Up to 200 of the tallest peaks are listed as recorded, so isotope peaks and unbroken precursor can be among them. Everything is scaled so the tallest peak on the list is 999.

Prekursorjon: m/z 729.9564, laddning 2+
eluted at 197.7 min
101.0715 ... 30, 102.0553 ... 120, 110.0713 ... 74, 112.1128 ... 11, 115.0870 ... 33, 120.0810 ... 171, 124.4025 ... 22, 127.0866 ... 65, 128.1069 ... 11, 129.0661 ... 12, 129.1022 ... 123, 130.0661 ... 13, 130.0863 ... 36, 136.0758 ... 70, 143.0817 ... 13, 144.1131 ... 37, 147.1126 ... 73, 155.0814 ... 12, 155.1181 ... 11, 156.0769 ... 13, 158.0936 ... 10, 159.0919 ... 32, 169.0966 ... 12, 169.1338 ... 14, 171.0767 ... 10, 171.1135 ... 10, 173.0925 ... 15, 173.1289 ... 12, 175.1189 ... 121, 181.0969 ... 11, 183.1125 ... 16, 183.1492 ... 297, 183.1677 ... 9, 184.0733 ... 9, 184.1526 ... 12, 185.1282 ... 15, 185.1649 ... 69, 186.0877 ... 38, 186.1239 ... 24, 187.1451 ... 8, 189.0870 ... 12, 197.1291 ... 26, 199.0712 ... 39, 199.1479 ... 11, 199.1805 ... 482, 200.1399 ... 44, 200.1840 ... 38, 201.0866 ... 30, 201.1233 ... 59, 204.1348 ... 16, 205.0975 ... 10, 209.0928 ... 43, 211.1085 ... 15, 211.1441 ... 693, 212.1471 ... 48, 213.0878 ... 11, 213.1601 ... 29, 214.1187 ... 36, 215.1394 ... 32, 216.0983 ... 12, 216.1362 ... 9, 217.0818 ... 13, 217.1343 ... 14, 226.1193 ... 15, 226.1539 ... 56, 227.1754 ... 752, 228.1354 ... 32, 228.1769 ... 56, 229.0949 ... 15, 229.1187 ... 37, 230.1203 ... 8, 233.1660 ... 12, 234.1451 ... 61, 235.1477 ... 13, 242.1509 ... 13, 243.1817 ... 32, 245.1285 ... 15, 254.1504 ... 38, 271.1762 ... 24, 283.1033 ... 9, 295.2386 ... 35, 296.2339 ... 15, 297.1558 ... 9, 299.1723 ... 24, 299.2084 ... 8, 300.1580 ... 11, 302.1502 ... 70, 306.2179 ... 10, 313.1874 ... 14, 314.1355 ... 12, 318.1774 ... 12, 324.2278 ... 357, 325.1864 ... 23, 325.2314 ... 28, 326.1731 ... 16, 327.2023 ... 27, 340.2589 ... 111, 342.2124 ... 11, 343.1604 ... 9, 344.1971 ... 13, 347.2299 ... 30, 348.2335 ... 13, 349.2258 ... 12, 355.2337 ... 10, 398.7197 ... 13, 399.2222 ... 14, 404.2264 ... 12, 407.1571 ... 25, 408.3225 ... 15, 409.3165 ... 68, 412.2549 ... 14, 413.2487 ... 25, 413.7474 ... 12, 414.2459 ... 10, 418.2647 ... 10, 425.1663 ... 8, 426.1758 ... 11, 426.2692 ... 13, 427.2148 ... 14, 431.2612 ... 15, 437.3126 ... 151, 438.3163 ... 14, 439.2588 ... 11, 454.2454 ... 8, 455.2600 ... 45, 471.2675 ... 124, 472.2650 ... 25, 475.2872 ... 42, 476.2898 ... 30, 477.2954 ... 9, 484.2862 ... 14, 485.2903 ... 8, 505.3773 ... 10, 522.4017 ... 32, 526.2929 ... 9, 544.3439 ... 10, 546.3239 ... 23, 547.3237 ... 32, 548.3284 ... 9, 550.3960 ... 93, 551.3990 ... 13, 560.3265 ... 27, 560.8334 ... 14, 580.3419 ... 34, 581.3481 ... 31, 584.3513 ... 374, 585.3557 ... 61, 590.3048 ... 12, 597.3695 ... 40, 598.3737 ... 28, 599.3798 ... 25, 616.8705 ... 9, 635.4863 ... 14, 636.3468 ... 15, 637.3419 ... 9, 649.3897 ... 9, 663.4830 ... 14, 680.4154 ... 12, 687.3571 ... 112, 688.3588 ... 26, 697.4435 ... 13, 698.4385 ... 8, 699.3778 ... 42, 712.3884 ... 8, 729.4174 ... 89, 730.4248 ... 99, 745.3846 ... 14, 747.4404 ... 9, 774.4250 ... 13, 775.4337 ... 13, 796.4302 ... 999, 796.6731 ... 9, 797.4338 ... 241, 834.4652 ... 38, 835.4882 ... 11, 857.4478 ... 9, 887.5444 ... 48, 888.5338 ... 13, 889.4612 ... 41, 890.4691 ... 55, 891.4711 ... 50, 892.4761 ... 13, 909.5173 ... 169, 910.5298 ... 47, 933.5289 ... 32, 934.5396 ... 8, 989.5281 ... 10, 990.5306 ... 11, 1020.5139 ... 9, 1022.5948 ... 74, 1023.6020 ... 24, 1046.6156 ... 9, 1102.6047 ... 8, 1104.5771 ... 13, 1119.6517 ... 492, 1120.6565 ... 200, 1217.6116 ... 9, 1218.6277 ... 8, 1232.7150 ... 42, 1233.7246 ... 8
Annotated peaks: internal GA-CO 101.0715; internal AA-CO 115.0870; internal PG-CO 127.0866; internal GA 129.0661; internal AA 143.0817; internal PG 155.0814; y1-NH3 158.0936; y1 175.1189; internal LP-CO 183.1492; internal LP-CO isotope 184.1526; a2 199.1805; a2 isotope 200.1840; internal DL-CO 201.1233; internal LP 211.1441; internal LP isotope 212.1471; internal PD 213.0878; internal PGA 226.1193; b2 227.1754; b2 isotope 228.1769; internal DL 229.1187; internal DL isotope 230.1203; internal PGAA 297.1558; internal LLP 324.2278; internal LLP isotope 325.2314; internal LPD 326.1731; b3 340.2589; y8^2 398.7197; a4 409.3165; b4 437.3126; b4 isotope 438.3163; y5-NH3 454.2454; y9^2 455.2600; y5 471.2675; a5 522.4017; b5 550.3960; b5 isotope 551.3990; y11^2 560.3265; y11^2 isotope 560.8334; y6 584.3513; y6 isotope 585.3557; y12^2 616.8705; a6 635.4863; internal PLLPDL 649.3897; b6 663.4830; y7 699.3778; y8 796.4302; y8 isotope 797.4338; y9 909.5173; y10 1022.5948; y10 isotope 1023.6020; y11 1119.6517; y11 isotope 1120.6565
Top candidate: LLLPLLPDLPGAAR
Est. probability: 99%
Mods: none; Chemical formula: C69H119N17O17; Theoretical neutral mass: 1457.8970 Da; Explained intensity: 64%; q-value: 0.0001; Measured neutral mass: 1457.898 Da

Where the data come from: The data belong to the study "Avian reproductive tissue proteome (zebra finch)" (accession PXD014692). Derived from Taeniopygia guttata. Digested with trypsin. Acquired on Q Exactive with HCD.